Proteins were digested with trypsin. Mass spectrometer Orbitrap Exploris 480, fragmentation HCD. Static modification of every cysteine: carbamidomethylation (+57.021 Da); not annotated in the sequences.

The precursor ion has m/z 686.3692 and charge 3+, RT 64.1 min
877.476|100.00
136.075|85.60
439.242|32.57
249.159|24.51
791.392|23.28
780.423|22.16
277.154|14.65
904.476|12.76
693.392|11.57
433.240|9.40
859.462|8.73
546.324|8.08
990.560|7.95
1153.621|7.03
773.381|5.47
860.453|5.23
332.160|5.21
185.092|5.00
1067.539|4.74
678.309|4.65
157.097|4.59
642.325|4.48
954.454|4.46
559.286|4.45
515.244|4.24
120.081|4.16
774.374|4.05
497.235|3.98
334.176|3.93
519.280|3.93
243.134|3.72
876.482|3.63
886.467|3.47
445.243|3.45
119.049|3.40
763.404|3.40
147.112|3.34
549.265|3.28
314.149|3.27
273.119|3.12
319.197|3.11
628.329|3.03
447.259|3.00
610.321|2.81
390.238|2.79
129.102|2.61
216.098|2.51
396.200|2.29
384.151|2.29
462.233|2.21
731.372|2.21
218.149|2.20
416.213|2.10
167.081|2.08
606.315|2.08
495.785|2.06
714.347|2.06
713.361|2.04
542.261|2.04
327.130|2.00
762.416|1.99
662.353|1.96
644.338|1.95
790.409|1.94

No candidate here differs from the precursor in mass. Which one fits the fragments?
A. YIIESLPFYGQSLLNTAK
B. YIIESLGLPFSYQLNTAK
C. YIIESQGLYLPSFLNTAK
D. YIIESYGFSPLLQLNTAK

YIIESQGLYLPSFLNTAK, listed as C. Count of matched b and y ions: 9 for A, 9 for B, 19 for C and 9 for D.

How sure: 99%
Annotation: 147.112 y1 | 218.149 y2 | 319.197 y3 | 433.240 y4 | 546.324 y5 | 693.392 y6 | 780.423 y7 | 877.476 y8 | 439.242 y8 2+ | 990.560 y9 | 495.785 y9 2+ | 1153.621 y10 | 277.154 b2 | 390.238 b3 | 519.280 b4 | 606.315 b5 | 791.392 b7 | 904.476 b8 | 1067.539 b9 | 129.102 y1-H2O | 416.213 y4-NH3 | 762.416 y7-H2O | 763.404 y7-NH3 | 859.462 y8-H2O | 860.453 y8-NH3 | 773.381 b7-H2O | 886.467 b8-H2O | 249.159 a2 | 876.482 a8 | 157.097 internal PS-CO | 167.081 internal PS-H2O | 185.092 internal PS | 216.098 internal SQ | 243.134 internal IE | 273.119 internal SQG | 314.149 internal PSF-H2O | 332.160 internal PSF | 334.176 internal GLY | 445.243 internal LPSF | 447.259 internal GLYL | 462.233 internal QGLY | 559.286 internal PSFLN | 120.081 immonium F | 136.075 immonium Y